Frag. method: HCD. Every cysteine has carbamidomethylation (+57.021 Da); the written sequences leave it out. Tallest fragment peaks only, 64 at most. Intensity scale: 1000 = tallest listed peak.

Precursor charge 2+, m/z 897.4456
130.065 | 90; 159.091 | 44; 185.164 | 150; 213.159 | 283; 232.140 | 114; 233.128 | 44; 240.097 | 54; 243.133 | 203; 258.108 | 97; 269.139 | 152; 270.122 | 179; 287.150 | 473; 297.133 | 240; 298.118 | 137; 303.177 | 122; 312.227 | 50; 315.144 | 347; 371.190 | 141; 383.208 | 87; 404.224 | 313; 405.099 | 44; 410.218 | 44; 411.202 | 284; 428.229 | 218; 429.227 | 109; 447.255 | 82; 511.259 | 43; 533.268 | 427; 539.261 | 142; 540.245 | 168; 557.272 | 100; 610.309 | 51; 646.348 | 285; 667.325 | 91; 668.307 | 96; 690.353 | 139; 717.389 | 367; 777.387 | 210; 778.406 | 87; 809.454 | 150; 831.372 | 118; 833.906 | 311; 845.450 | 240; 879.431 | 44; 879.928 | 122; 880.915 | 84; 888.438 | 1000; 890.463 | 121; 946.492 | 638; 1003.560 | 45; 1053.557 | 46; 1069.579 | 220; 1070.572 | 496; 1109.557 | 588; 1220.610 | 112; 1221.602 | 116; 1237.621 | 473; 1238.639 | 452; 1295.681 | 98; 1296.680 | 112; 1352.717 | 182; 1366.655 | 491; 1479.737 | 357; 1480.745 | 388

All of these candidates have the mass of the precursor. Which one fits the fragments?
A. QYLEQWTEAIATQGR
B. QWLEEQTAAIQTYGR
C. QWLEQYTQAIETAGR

C, QWLEQYTQAIETAGR. The counts of b and y ions that match are 3 for A, 7 for B and 15 for C.

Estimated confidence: 99%
Interpreted peaks: 232.140 y2 | 303.177 y3 | 404.224 y4 | 533.268 y5 | 646.348 y6 | 717.389 y7 | 845.450 y8 | 946.492 y9 | 1109.557 y10 | 1237.621 y11 | 1366.655 y12 | 1479.737 y13 | 315.144 b2 | 428.229 b3 | 557.272 b4 | 610.309 y11-18(2+) | 297.133 b2-18 | 298.118 b2-17 | 410.218 b3-18 | 411.202 b3-17 | 539.261 b4-18 | 540.245 b4-17 | 667.325 b5-18 | 668.307 b5-17 | 831.372 b6-17 | 287.150 a2 | 888.438 precursor-18(2+) | 240.097 internal EQ-18 | 243.133 internal LE | 258.108 internal EQ | 371.190 internal LEQ | 159.091 immonium W | 1480.745 y13 iso1